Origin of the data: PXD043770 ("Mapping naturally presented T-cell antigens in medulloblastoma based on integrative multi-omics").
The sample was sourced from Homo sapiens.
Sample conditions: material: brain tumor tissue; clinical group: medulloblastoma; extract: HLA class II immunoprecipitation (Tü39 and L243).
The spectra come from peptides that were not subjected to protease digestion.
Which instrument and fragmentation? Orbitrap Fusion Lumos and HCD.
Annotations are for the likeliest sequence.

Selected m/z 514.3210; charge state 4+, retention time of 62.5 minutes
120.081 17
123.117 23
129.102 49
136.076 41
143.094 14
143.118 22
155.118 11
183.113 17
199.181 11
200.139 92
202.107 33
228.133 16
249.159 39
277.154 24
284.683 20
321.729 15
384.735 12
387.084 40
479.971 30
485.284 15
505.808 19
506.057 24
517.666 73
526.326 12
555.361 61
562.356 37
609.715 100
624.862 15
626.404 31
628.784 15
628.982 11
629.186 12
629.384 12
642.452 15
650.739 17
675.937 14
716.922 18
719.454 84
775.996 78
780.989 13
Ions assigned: 562.356 = y10²⁺ | 626.404 = y11²⁺ | 675.937 = y12²⁺ | 719.454 = y13²⁺ | 479.971 = y13³⁺ | 775.996 = y14²⁺ | 517.666 = y14³⁺ | 555.361 = y15³⁺ | 609.715 = y16³⁺ | 228.133 = b2 | 200.139 = a2 | 249.159 = int(LY-CO) | 277.154 = int(LY) | 136.076 = Imm-Y
Potential peptides:
1) NLYIISVKGIKGRLNRLP | fairly confident
Formula: C94H164N28O23 | Calculated monoisotopic mass: 2053.2524 Da | Cleavages seen: 7 of 17 | Observed mass: 2053.255 Da | Residues the ladder does not order: N1-L2, G9-P18